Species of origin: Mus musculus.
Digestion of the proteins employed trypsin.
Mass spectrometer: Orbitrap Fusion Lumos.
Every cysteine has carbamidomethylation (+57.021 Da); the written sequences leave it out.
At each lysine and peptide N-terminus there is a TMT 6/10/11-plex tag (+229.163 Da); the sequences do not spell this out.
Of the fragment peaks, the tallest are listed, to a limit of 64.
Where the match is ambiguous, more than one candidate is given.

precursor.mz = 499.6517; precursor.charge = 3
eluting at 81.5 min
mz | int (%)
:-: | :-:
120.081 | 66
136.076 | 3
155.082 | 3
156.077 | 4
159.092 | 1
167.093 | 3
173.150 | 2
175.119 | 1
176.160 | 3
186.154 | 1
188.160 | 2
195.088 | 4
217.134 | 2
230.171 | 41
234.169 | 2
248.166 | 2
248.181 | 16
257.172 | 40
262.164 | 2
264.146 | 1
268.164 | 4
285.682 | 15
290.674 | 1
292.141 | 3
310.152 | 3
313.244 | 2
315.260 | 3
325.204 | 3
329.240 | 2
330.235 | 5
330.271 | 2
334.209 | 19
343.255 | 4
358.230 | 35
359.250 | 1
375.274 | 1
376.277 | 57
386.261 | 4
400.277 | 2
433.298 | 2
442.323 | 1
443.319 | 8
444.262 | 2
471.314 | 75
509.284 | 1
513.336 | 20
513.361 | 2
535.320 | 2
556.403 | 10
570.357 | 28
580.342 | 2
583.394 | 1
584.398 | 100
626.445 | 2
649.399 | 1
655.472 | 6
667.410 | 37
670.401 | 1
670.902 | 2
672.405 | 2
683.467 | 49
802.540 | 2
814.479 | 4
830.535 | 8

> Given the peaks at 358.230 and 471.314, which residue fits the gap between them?
The gap amounts to 113.084; the matching residue is leucine or isoleucine (L/I) at residue mass 113.084.

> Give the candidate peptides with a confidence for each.
* QLLVFPGHK	0.99

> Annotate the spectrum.
584.40: b3, 471.31: b2, 120.08: Imm-F, 376.28: y1, 683.47: b4, 230.17: intact tag, 257.17: y2++, 667.41: y4, 358.23: b1, 570.36: y3, 513.34: y2, 334.21: y4++, 285.68: y3++, 556.40: a3, 443.32: a2, 830.54: b5, 655.47: a4, 330.24: a1, 195.09: int GH, 814.48: y5, 292.14: int PGH, 155.08: int PG, 167.09: int GH-CO, 802.54: a5, 649.40: y4-H2O, 359.25: y1-NH3

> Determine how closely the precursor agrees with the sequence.
Theory gives m/z 499.6500; the error is then +3.5 ppm.

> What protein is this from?
WD repeat domain phosphoinositide-interacting protein 4 (Wdr45, Q91VM3), residues 157 to 165; number of other genes with the same peptide: 1.

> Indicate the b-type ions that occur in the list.
b1, b2, b3, b4 and b5.